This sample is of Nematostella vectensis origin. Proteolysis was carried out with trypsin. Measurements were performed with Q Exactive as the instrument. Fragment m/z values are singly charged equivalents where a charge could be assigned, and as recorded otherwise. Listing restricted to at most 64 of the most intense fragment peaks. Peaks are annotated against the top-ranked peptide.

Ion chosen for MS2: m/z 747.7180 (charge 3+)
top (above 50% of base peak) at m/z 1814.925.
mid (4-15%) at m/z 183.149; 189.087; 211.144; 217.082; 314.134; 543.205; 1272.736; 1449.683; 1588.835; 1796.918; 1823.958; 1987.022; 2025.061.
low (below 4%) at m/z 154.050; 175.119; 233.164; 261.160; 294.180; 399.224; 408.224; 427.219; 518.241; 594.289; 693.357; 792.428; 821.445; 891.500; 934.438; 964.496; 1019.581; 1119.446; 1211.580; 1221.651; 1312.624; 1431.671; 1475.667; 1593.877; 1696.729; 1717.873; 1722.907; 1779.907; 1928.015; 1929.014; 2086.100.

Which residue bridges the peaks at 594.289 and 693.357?
The interval measures 99.068 and matches valine (V), residue mass 99.068.

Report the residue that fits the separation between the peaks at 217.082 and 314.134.
A gap of 97.052 fits proline (P), residue mass 97.053.

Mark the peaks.
183.149,internal PL-CO
189.087,a2
211.144,internal PL
217.082,b2
294.180,y2
314.134,b3
399.224,a4
408.224,y3
427.219,b4
543.205,internal PESND
594.289,y5
693.357,y6
792.428,y7
891.500,y8
1019.581,y9
1272.736,y12
1588.835,y15
1717.873,y16
1796.918,y17-H2O
1814.925,y17
1928.015,y18
1929.014,y18 M+1
2025.061,y19

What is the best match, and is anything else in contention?
SEPLPESNDGPVKVVVGENFK
Chance of being right: 99%

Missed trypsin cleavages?
1 found, after K13.

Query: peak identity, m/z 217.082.
The m/z 217.082 peak is b2, meaning the first 2 residues (SE), charge 1+.

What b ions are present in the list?
b2, b3 and b4.

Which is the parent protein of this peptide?
Protein disulfide-isomerase (NEMVEDRAFT_v1g218982, A7SXD7), residues 352 to 372.